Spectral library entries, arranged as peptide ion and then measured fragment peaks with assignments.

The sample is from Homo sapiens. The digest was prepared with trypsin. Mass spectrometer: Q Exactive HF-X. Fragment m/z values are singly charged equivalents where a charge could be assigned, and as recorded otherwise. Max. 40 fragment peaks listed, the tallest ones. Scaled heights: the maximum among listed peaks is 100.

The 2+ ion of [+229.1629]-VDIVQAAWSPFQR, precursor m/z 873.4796
101.071 6.0 "Imm-Q"
102.055 8.4
110.072 31.5
120.081 27.5 "Imm-F"
136.076 16.1
158.093 5.0 "y1-NH3"
159.092 25.4 "Imm-W"
173.150 6.5
175.120 22.4 "y1"
183.150 4.5
186.154 5.1
188.160 7.0
213.088 4.4
227.103 7.0
230.171 100.0 "tag ion"
247.198 4.5
248.182 10.9
286.152 4.6 "y2-NH3"
301.245 11.8 "a1"
329.240 11.1 "b1"
376.277 21.0
430.288 5.4
444.267 37.0 "b2"
530.274 7.0 "y4-NH3"
547.301 6.3 "y4"
656.420 9.5 "b4"
731.395 4.5
746.428 7.9
774.422 20.1
784.480 7.7 "b5"
855.518 6.1 "b6"
926.554 9.6 "b7"
962.489 4.4 "y8"
1090.546 4.9 "y9"
1113.696 12.3
1189.615 7.1 "y10"
1302.699 10.2 "y11"
1417.725 8.5 "y12"
1588.834 22.4
1745.964 31.5 "precursor"
How sure: very strong

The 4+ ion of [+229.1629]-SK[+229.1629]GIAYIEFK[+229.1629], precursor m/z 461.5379
102.055 6.6 "Imm-E"
110.071 1.2
119.049 1.7
120.081 18.4 "Imm-F"
136.076 24.4 "Imm-Y"
230.171 11.9 "tag ion"
231.113 4.6
376.277 33.5 "y1"
422.296 2.4
457.810 1.2
471.314 1.1
523.345 31.1 "y2"
634.378 6.6 "y3-H2O"
652.388 14.6 "y3"
659.447 1.7
674.461 1.2 "b2"
689.448 1.1
703.488 1.4 "a3"
731.483 12.0 "b3"
758.479 1.4
760.486 2.3
816.572 29.0 "a4"
844.567 44.4 "b4"
871.614 5.4
887.610 20.5 "a5"
894.551 1.5
896.557 1.3
915.604 100.0 "b5"
922.546 2.3
1034.678 2.2
1050.673 37.3 "a6"
1078.668 50.2 "b6"
1164.760 2.7
1191.754 4.1 "b7"
1320.795 2.0 "b8"
How sure: very strong

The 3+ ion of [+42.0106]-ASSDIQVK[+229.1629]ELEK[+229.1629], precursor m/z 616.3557
114.055 12.9 "b1"
157.061 15.5
183.077 13.3 "b2-H2O"
201.088 35.1 "b2"
201.124 13.3
214.047 9.7
230.171 100.0 "tag ion"
242.151 8.4 "internal IQ"
252.099 12.3
254.078 8.1
270.109 19.8 "b3-H2O"
272.089 75.4 "internal SSD-H2O"
290.099 67.0 "internal SSD"
367.126 17.7
376.277 62.0 "y1"
385.136 42.3 "b4-H2O"
386.261 16.8
403.147 34.5 "b4"
457.335 12.5 "internal VK[+229.1629]"
485.330 7.2
487.309 29.1 "y2-H2O"
505.320 89.9 "y2"
516.231 7.4 "b5"
585.394 18.4 "internal QVK[+229.1629]"
618.404 32.6 "y3"
714.438 17.4 "internal QVK[+229.1629]E"
729.436 8.1 "y4-H2O"
747.448 28.3 "y4"
947.581 12.7
950.589 10.7
1047.653 14.9
1104.706 75.7 "y5"
1159.696 11.1
1203.775 53.9 "y6"
1232.762 14.8
1313.818 14.6 "y7-H2O"
1315.811 16.3
1332.838 40.1
1445.922 18.7
1560.951 7.7
How sure: very strong

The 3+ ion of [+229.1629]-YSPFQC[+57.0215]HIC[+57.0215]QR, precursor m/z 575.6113
101.071 15.6 "Imm-Q"
102.055 13.3
104.053 41.8
110.071 48.2 "Imm-H"
133.043 10.1 "Imm-C(cam)"
158.093 14.9 "y1-NH3"
171.077 14.3
175.119 56.2 "y1"
185.165 15.3
230.171 84.3 "tag ion"
315.260 10.3
333.189 11.5
343.255 20.0
376.277 16.7
393.235 17.1 "b1"
430.205 14.8
430.287 19.3
447.232 43.2
462.256 10.0 "b2-H2O"
463.209 23.4 "y3"
480.267 75.9 "b2"
499.309 11.9
517.320 30.5
546.301 37.7
549.325 13.6 "a3"
618.368 40.6
628.350 10.8
646.362 100.0
647.347 34.9
696.393 9.1 "a4"
698.361 9.1
713.353 15.4 "y5"
724.388 21.0 "b4"
734.381 40.1
749.407 11.3
777.403 33.2
835.429 13.8
891.445 20.0
1150.703 33.9
2024.125 17.2
How sure: very strong

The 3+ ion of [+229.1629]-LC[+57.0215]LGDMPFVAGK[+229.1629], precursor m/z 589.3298
101.071 2.2
104.053 13.1 "Imm-M"
110.071 11.2
120.081 13.3 "Imm-F"
136.076 5.0
143.118 3.2 "internal LG-CO"
159.092 2.6
171.113 2.2 "internal LG"
173.150 1.9
175.119 2.5
183.150 1.7
217.134 21.4 "internal PF-CO"
230.171 33.7 "tag ion"
245.129 13.8 "internal PF"
248.181 3.3
315.260 3.9 "a1"
343.255 9.3 "b1"
344.197 3.5 "internal PFV"
376.277 20.1 "y1"
433.298 48.0 "y2"
475.290 1.7 "a2"
489.361 2.1
503.286 12.9 "b2"
504.336 60.2 "y3"
603.404 20.2 "y4"
616.370 7.2 "b3"
673.392 6.0 "b4"
716.433 3.9
750.473 7.6 "y5"
788.419 100.0 "b5"
847.527 3.4 "y6"
892.466 2.5
919.461 16.1 "b6"
920.462 22.6
1016.514 1.9 "b7"
1135.587 3.2 "a8"
1163.583 4.5 "b8"
1215.702 2.3
1490.921 4.6
1604.005 2.7
How sure: very strong

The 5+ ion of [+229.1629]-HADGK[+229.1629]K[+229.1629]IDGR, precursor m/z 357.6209
110.072 18.0 "Imm-H"
112.087 3.8 "Imm-R-NH3"
157.126 4.1
158.093 6.3 "y1-NH3"
170.121 100.0
173.150 6.9
175.119 10.2 "y1"
184.119 28.1 "b1^2+"
215.115 4.2 "y2-NH3"
215.528 3.4
230.171 67.3 "tag ion"
232.141 61.5 "y2"
287.007 3.0
288.007 5.3
330.271 3.7
339.235 12.8 "a1"
347.168 11.0 "y3"
367.230 38.8 "b1"
438.267 3.7 "b2"
460.252 4.9 "y4"
553.295 18.2 "b3"
610.316 3.3 "b4"
772.547 3.6 "internal GK[+229.1629]K[+229.1629]"
817.511 7.4 "y5"
859.579 3.0
1000.659 17.9
1073.663 6.4
1076.673 15.1
1115.685 10.8
1186.723 7.3
1189.694 15.5
1231.792 33.9 "y7"
1262.739 7.9
1271.844 4.2
1324.834 5.0 "b6"
1346.819 29.0 "y8"
1417.856 22.8 "y9"
1426.968 10.8
1554.915 3.9
1628.959 3.9
How sure: very strong